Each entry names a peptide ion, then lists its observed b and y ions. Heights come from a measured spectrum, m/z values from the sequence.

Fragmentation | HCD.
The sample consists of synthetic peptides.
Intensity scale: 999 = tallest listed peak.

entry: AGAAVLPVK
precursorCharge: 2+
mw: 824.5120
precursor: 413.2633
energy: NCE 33
mzs: [129.066,147.113,200.103,246.181,271.140,313.715,343.234,370.208,456.318,555.386,626.424,697.461,754.482]
intensities: [350,270,340,70,90,10,999,20,330,200,290,90,140]
ion: ["b(2)","y(1)","b(3)","y(2)","b(4)","y(6)++","y(3)","b(5)","y(4)","y(5)","y(6)","y(7)","y(8)"]

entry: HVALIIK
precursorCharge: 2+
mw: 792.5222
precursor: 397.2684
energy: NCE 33
mzs: [147.113,237.135,260.197,308.172,373.281,421.256,486.365,534.340,557.402,647.424,656.471]
intensities: [589,490,260,340,50,999,20,440,140,30,90]
ion: ["y(1)","b(2)","y(2)","b(3)","y(3)","b(4)","y(4)","b(5)","y(5)","b(6)","y(6)"]

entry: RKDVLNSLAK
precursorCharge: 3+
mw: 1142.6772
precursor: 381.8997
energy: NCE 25
mzs: [147.113,200.619,218.150,250.153,266.658,285.203,306.695,323.200,331.234,363.716,400.230,407.233,418.266,463.775,499.299,532.309,612.383,645.393,726.426,744.461,813.458]
intensities: [270,110,300,130,20,40,160,50,130,40,370,80,470,50,340,999,120,230,40,20,40]
ion: ["y(1)","b(3)++","y(2)","b(4)++","y(5)++","b(2)","b(5)++","y(6)++","y(3)","b(6)++","b(3)","b(7)++","y(4)","b(8)++","b(4)","y(5)","b(5)","y(6)","b(6)","y(7)","b(7)"]

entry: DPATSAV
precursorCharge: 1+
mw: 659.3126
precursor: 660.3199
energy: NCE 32
mzs: [189.123,213.087,284.124,377.203,385.172,472.204,543.241]
intensities: [180,569,999,110,639,110,270]
ion: ["y(2)","b(2)","b(3)","y(4)","b(4)","b(5)","b(6)"]

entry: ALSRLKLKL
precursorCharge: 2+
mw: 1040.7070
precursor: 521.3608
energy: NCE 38
mzs: [132.102,185.128,260.197,391.766,428.262,455.813,541.346,669.441,782.525,857.593]
intensities: [210,250,799,170,180,270,90,999,639,200]
ion: ["y(1)","b(2)","y(2)","b(7)++","b(4)","b(8)++","b(5)","b(6)","b(7)","y(7)"]